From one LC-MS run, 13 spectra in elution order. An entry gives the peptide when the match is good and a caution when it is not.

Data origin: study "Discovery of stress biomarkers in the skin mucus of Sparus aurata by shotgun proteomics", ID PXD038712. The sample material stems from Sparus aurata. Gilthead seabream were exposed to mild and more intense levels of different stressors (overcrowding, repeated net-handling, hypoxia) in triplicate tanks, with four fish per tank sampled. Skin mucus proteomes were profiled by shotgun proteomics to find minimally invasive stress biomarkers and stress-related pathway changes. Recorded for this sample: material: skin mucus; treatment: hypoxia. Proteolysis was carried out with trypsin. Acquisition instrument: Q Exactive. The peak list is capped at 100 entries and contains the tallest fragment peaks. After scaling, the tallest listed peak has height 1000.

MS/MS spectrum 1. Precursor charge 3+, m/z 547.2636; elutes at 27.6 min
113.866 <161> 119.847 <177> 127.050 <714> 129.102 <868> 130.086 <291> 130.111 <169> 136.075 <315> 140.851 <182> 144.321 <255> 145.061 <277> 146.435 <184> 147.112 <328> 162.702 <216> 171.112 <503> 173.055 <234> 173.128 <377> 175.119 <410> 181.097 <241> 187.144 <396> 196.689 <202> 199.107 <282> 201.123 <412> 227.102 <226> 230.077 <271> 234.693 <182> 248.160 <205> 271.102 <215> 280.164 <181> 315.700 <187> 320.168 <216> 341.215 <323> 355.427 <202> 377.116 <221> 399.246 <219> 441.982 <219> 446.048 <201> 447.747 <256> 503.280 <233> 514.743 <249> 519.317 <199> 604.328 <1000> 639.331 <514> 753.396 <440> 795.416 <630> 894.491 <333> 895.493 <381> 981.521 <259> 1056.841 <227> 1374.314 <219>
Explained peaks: 795.416 y7; 639.331 y5; 175.119 y1; 895.493 y8 13C; 894.491 y8; 145.061 a2; 230.077 b3; 981.521 y9; 447.747 y8++; 173.055 b2; 320.168 y5++
Assignment: GDGSDNLSVGVHNNVR (prob. 90%)
Precursor neutral mass: 1638.769 Da
Stretches of unproven order: G1-D2, S4-L7, G10-V11, H12-V15

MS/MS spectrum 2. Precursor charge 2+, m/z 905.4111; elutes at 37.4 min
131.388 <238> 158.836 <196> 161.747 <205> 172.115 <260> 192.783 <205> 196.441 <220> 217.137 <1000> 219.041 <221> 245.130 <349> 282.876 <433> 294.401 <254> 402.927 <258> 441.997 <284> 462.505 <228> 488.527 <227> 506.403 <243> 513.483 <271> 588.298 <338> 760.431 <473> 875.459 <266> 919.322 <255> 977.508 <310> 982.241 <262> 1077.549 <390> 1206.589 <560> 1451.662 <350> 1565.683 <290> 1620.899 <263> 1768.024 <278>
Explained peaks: 217.137 a2; 1206.589 y10; 760.431 y6; 1077.549 y9; 245.130 b2; 1565.683 y13; 875.459 y7
Assignment: MLDDEETTDNELRTK (prob. 90%)
Precursor neutral mass: 1808.808 Da
Stretches of unproven order: M1-L2, D3-E5, N10-K15

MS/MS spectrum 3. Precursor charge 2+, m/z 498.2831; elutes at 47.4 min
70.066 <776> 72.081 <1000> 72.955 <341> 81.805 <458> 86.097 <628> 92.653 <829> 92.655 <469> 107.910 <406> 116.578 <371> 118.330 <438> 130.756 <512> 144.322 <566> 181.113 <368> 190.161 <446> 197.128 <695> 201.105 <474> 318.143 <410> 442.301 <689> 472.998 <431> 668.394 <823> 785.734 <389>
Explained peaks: 72.081 Imm-V; 668.394 y6; 70.066 Imm-P; 197.128 b2; 442.301 y4
Assignment: VPMPEPVVK (prob. 90%)
Precursor neutral mass: 994.552 Da
Stretches of unproven order: V1-P2, P4-E5, P6-K9

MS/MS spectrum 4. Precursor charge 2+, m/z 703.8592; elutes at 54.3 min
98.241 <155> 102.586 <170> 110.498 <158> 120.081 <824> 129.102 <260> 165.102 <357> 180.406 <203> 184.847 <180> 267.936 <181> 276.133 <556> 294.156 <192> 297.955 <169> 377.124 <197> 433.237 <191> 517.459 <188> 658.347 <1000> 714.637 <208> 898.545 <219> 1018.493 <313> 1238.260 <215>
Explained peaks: 658.347 y6; 120.081 Imm-F; 276.133 b2; 1018.493 y9; 129.102 y1-H2O; 433.237 y4
Assignment: FQLC[Carbamidomethyl]TVPQTGQK (prob. 90%)
Precursor neutral mass: 1405.704 Da
Stretches of unproven order: F1-Q2, C4-V6, P7-Q8, T9-K12

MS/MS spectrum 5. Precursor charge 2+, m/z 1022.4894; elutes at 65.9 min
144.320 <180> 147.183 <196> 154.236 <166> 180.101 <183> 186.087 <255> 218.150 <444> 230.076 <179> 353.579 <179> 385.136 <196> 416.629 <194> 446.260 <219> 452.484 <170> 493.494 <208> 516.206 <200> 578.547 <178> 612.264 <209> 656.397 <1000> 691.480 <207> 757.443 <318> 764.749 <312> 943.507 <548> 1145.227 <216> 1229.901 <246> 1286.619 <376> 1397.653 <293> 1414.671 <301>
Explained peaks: none
Assignment: unknown
Precursor neutral mass: 2042.964 Da

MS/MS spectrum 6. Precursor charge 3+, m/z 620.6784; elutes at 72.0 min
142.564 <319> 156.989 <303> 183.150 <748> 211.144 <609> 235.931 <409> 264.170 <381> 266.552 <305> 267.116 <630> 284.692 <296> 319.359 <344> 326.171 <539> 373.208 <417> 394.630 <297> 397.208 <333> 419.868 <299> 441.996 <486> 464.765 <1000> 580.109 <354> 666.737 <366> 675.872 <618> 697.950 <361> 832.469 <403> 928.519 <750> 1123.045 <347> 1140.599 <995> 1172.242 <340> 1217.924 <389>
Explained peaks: 464.765 y8++; 1140.599 y10; 928.519 y8; 675.872 y12++; 326.171 internal PLD; 264.170 b3-H2O; 397.208 b4
Assignment: APLDIPIPDPAKEEAKR (prob. 90%)
Precursor neutral mass: 1859.013 Da
Stretches of unproven order: A1-D4, P6-I7, P8-D9, P10-R17

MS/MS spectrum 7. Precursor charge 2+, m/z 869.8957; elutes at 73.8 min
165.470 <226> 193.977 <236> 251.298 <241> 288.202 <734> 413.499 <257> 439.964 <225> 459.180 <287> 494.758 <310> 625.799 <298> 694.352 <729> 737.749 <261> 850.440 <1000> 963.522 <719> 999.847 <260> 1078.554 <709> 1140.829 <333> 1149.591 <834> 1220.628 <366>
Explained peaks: 850.440 y7; 1149.591 y10; 288.202 y2; 694.352 y5; 963.522 y8; 1078.554 y9; 1220.628 y11
Assignment: SDDSNAADIGVYQDIR (prob. 90%)
Precursor neutral mass: 1737.777 Da
Stretches of unproven order: S1-N5, G10-V11, Y12-D14, I15-R16

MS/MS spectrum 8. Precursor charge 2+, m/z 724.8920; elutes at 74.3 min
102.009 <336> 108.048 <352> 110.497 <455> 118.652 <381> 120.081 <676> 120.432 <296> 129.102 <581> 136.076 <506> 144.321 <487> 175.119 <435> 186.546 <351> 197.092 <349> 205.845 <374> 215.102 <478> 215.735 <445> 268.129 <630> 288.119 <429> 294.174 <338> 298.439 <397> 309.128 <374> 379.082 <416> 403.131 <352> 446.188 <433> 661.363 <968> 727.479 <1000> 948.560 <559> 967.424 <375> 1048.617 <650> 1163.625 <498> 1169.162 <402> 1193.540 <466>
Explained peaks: 727.479 y6; 1048.617 y9; 268.129 b3-H2O; 136.076 Imm-Y; 1163.625 y10; 215.102 b2; 175.119 y1; 288.119 internal TAD; 197.092 b2-H2O
Assignment: [Acetyl]-ATADTGYLTPLKR (prob. 85%); alternatively anything else (prob. 15%)
Precursor neutral mass: 1447.769 Da
Stretches of unproven order: A1-T2, T5-Y7, L8-K12

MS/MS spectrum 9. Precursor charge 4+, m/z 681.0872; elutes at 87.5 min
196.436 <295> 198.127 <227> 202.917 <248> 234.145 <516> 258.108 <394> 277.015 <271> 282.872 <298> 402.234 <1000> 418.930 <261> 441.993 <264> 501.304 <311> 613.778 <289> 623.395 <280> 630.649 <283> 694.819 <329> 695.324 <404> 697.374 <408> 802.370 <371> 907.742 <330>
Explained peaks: 402.234 y4; 234.145 y2; 697.374 b7; 695.324 b14++ 13C; 258.108 internal QE; 802.370 b16-NH3++; 694.819 b14++; 501.304 y5
Assignment: GRPAPAFHNNDGPGMTVQEIMVPASK (prob. 60%); alternatively anything else (prob. 40%)
Precursor neutral mass: 2720.320 Da

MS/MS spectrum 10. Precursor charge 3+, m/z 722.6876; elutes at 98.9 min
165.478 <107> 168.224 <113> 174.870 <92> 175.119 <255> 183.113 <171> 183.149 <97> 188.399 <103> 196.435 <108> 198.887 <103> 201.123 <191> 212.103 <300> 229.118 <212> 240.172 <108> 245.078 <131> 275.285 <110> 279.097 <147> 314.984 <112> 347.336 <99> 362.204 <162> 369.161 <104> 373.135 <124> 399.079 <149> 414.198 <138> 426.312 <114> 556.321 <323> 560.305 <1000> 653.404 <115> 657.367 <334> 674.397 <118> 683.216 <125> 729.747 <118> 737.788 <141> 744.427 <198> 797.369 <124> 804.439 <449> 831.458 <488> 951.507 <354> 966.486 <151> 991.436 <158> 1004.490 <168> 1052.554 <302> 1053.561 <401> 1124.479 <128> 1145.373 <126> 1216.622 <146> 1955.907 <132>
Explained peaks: 560.305 y5; 831.458 y8; 229.118 b2; 744.427 y7; 201.123 a2; 362.204 y3; 414.198 internal PTSQ; 373.135 internal DQE; 797.369 b7-H2O
Assignment: EVIDQETYDEISALPTSQK (prob. 90%)
Precursor neutral mass: 2165.041 Da
Stretches of unproven order: E1-V2, I3-I11, A13-L14, P15-T16, S17-K19

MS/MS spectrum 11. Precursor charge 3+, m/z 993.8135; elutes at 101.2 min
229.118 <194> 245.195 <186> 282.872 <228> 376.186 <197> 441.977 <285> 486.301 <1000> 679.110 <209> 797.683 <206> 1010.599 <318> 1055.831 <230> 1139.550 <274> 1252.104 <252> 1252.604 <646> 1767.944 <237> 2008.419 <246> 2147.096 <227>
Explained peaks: 486.301 y4; 1252.604 y22++ 13C; 1010.599 y9; 1139.550 y20++; 1252.104 y22++; 376.186 b3; 229.118 b2
Assignment: LDFTPQQGDFYSC[Carbamidomethyl]SVSHPALKDPLTR (prob. 60%); alternatively anything else (prob. 40%)
Precursor neutral mass: 2978.419 Da

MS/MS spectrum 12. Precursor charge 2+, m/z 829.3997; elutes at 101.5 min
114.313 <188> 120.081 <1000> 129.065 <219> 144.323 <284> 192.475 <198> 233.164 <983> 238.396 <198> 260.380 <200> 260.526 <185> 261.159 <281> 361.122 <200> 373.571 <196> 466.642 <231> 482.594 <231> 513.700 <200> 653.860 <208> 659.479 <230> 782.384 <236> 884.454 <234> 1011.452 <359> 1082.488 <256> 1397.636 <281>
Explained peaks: 120.081 Imm-F; 233.164 a2; 1011.452 y8; 261.159 b2; 1397.636 y12; 1082.488 y9; 782.384 y6
Assignment: FISDIANDALQYC[Carbamidomethyl]K (prob. 90%)
Precursor neutral mass: 1656.785 Da
Stretches of unproven order: F1-I2, S3-I5, N7-D8, A9-K14

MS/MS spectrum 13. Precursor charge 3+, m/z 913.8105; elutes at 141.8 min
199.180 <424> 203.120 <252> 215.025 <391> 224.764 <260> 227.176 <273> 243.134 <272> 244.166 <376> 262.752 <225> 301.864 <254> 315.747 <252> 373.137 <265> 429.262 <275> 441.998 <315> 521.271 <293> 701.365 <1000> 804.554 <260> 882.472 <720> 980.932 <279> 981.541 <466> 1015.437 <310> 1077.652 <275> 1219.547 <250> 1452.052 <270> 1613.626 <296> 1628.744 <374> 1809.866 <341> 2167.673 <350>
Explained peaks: 882.472 y7; 981.541 y8; 199.180 a2; 244.166 y2; 1809.866 y15; 521.271 y4; 227.176 b2
Assignment: LLEGVLHAPENDWGNLVYVVNYPK (prob. 90%)
Precursor neutral mass: 2738.410 Da
Stretches of unproven order: E3-P9, E10-L16, Y18-V20, N21-Y22, P23-K24